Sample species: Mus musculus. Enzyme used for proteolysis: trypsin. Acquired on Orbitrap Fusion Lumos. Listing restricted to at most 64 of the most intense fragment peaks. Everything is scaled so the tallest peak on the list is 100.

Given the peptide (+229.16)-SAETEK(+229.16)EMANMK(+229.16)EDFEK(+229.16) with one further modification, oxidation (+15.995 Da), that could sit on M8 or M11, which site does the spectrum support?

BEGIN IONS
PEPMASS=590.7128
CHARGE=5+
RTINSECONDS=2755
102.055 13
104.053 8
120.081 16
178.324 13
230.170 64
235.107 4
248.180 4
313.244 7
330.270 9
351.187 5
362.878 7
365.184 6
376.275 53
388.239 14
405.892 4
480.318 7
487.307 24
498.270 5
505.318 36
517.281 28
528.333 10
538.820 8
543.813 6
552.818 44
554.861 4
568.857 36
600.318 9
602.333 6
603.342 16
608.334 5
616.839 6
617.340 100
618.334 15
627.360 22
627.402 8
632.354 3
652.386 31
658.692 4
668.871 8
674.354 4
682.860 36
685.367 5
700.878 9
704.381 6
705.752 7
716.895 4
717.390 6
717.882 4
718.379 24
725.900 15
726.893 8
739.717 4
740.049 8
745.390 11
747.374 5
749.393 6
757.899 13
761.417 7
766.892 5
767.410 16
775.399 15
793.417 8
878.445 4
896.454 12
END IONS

The signal assigned to b8^2 at 682.860, b9^2 at 718.379 and b10^2 at 775.399 is compatible with M11 and not with M8. The answer is M11, corresponding to (+229.16)-SAETEK(+229.16)EMANM(+15.99)K(+229.16)EDFEK(+229.16).

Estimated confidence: 99%
Matched peaks:
y1 +K(+229.16): 376.275
y2 +E: 505.318
y3 +F: 652.386
y4 +D: 767.410
y5 +E: 896.454
y6^2 +K(+229.16): 627.360
y7^2 +M(+15.99): 700.878
y8^2 +N: 757.899
y9^2 +A: 793.417
y16^3: 878.445
b2 +(+229.16)-SA: 388.239
b3 +E: 517.281
b4 +T: 618.334
b5 +E: 747.374
b6^2 +K(+229.16): 552.818
b7^2 +E: 617.340
b8^2 +M: 682.860
b9^2 +A: 718.379
b10^2 +N: 775.399
b12^3 +M(+15.99)K(+229.16): 685.367
y2-18: 487.307
y8-64^2: 725.900
y9-64^2: 761.417
b4-18: 600.318
b6-18^2: 543.813
b7-18^2: 608.334
b10-17^2: 766.892
int(K(+229.16)ED): 602.333
immonium E: 102.055
immonium M: 104.053
immonium F: 120.081
cleaved tag: 230.170